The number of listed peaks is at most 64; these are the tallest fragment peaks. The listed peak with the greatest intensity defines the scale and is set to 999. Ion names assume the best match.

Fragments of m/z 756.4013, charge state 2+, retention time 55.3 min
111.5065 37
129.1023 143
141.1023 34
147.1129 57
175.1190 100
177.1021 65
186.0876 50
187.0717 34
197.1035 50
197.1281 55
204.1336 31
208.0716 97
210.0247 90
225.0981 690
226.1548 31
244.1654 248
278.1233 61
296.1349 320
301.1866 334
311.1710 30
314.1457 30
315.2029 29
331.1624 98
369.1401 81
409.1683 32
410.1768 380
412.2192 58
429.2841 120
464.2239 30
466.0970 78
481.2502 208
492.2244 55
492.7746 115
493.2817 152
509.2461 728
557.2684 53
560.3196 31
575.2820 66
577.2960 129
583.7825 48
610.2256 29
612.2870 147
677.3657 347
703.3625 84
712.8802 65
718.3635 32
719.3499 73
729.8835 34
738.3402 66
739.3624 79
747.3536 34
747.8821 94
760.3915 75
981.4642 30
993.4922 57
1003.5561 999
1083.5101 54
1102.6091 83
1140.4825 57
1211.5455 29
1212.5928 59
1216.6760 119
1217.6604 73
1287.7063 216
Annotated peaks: [(147.1129, "y1 +K"), (244.1654, "y2 +P"), (429.2841, "y3 +K[Carbamidomethyl]"), (1003.5561, "y8"), (1216.6760, "y10 +NV"), (1287.7063, "y11 +A"), (712.8802, "y12²⁺ +H"), (225.0981, "b2 +SH"), (296.1349, "b3 +A"), (410.1768, "b4 +N"), (509.2461, "b5 +V"), (1083.5101, "b10"), (129.1023, "y1-H2O"), (226.1548, "y2-H2O"), (493.2817, "y8-H2O²⁺"), (278.1233, "b3-H2O"), (492.2244, "b5-NH3"), (197.1035, "a2"), (481.2502, "a5"), (747.8821, "prec-NH3²⁺"), (186.0876, "internal AN"), (197.1281, "internal VP"), (311.1710, "internal NVP"), (412.2192, "internal PVNT"), (575.2820, "internal PVNTY")]
Top candidate: SHANVPVNTYK[Carbamidomethyl]PK (75%)
Measured neutral mass: 1510.788 Da

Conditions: Recorded for this sample: organism: Synechococcus; treatment: cyanophage infection. Digest: trypsin. Fragmentation by HCD; spectra measured on Q Exactive.